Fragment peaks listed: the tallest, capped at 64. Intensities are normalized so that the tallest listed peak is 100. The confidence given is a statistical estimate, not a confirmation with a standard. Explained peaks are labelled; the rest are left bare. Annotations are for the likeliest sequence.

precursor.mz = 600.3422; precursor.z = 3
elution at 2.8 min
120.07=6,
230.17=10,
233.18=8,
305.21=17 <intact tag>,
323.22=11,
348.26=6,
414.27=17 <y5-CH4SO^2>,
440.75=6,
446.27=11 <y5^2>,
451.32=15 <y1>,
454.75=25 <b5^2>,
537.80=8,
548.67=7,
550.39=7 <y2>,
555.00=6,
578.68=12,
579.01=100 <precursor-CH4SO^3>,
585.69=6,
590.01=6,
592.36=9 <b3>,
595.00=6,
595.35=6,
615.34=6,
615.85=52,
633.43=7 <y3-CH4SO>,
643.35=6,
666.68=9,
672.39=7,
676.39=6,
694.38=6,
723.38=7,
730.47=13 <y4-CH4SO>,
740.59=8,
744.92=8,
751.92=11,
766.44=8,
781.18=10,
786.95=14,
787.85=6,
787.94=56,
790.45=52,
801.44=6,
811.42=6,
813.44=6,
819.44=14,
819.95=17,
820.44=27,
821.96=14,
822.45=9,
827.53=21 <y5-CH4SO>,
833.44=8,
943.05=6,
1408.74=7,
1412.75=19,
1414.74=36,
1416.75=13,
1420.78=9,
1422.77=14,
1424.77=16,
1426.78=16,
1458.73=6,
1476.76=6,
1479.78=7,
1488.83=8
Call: [+304.2071]-SLSC[+57.0215]RPPM[+15.9949]VK[+304.2071] (0.90)
Modified residues: a TMTpro tag on the N-terminus, carbamidomethylation on C4, oxidation on M8 and a TMTpro tag on K10 | Molecular formula: C65[13C]14H137N17[15N]4O21S2 | Monoisotopic mass: 1798.0090 Da | Backbone bonds with an ion: 4 of 9 | Precursor neutral mass: 1798.005 Da | Order not shown by the fragments: S1-S3, C4-R5, P6-M8

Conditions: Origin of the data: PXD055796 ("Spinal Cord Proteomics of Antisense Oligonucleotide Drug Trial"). Taxonomy: Homo sapiens. Sample conditions: run type: fraction series; material: spinal cord tissue; extract: high-pH reversed-phase peptide fraction; fraction: 24. Proteins were digested with trypsin. Acquisition details: instrument Orbitrap Astral, fragmentation HCD.